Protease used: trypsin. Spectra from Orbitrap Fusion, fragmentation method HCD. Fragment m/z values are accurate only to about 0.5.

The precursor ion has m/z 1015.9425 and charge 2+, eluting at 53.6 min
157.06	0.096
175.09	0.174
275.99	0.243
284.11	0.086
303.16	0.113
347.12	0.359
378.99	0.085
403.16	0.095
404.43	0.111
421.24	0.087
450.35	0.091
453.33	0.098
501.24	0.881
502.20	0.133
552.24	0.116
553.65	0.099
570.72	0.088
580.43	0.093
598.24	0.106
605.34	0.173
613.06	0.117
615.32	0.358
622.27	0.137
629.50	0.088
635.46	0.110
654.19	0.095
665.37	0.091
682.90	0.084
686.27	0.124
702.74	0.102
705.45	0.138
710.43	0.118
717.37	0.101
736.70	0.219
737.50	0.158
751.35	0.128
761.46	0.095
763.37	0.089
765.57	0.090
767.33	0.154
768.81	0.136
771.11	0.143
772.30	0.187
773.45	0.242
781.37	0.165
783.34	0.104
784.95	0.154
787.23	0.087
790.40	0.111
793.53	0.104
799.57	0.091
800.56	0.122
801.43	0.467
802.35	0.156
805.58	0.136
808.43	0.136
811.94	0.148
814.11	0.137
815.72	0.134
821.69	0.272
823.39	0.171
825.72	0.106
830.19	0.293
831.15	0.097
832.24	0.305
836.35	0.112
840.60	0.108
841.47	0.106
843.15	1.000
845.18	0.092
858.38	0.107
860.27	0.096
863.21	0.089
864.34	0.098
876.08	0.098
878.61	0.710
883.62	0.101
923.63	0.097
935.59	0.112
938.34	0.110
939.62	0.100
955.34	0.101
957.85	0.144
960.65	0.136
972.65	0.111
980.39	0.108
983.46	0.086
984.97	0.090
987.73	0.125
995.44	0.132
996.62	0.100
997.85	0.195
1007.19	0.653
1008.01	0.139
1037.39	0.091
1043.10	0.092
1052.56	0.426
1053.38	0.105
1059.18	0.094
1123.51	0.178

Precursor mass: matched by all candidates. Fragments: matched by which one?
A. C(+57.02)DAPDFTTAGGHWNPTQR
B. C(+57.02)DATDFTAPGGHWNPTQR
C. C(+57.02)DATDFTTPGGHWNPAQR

C(+57.02)DAPDFTTAGGHWNPTQR (A).

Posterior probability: 0.99
Fragment assignments: y15++ = 843.15; y4+ = 501.24; y16++ = 878.61; prec-H2O++ = 1007.19; y6+ = 801.43; y9+ = 1052.56; b3+ = 347.12; y5+ = 615.32; b2+ = 275.99; y10+ = 1123.51; y1+ = 175.09; y6+ M+1 = 802.35; y4+ M+1 = 502.20; y8+ = 995.44; y2+ = 303.16; y5-NH3+ = 598.24; y9+ M+1 = 1053.38; y6-H2O+ = 783.34; y8+ M+1 = 996.62; y1-H2O+ = 157.06